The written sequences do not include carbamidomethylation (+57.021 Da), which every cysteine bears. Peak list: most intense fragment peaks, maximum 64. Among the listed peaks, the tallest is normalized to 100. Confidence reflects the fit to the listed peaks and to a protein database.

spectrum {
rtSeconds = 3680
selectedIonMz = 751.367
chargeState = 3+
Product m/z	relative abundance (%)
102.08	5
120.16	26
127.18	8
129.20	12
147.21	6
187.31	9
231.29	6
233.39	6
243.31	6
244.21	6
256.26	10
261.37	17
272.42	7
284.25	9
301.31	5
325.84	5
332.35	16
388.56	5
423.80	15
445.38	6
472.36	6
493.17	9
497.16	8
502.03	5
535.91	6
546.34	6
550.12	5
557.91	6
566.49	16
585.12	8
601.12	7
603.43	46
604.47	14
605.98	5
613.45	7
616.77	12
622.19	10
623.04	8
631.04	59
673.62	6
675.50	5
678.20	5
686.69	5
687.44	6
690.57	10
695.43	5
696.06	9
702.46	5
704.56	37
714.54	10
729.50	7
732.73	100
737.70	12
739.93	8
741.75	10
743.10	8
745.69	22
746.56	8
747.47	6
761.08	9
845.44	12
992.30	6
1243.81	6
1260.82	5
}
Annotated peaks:
y(7): 732.73
b(10)++: 631.04
y(6): 603.43
b(11)++: 704.56
imm(F): 120.16
p-H2O+++: 745.69
y(2): 261.37
b(9)++: 566.49
y(3): 332.35
y(6) iso1: 604.47
y(1)-H2O: 129.20
b(10)-H2O++: 622.19
y(7)-H2O: 714.54
y(12)++: 690.57
b(12)++: 761.08
b(2)-NH3: 284.25
y(9)++: 497.16
y(5): 546.34
y(4): 445.38
y(1): 147.21
y(2)-NH3: 244.21
y(2)-H2O: 243.31
b(10): 1260.82
b(2): 301.31
Plausible peptides:
  K(+43.01)EDDKLTEEEFIEGTLANK: favoured
Measured neutral mass: 2251.079 Da

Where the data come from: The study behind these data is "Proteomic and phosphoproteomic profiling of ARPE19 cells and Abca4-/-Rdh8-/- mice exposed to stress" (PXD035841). Organisms in this study: Homo sapiens and Mus musculus. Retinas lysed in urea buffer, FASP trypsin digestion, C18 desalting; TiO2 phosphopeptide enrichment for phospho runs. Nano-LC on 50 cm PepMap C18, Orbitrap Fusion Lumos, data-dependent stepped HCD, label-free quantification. Conditions of this sample: genotype: Abca4-/-Rdh8-/- double knockout; material: retina. Proteolytic enzyme: trypsin. Mass spectrometer Orbitrap Fusion Lumos, fragmentation HCD. MS2 resolution: low (0.5 m/z tolerance).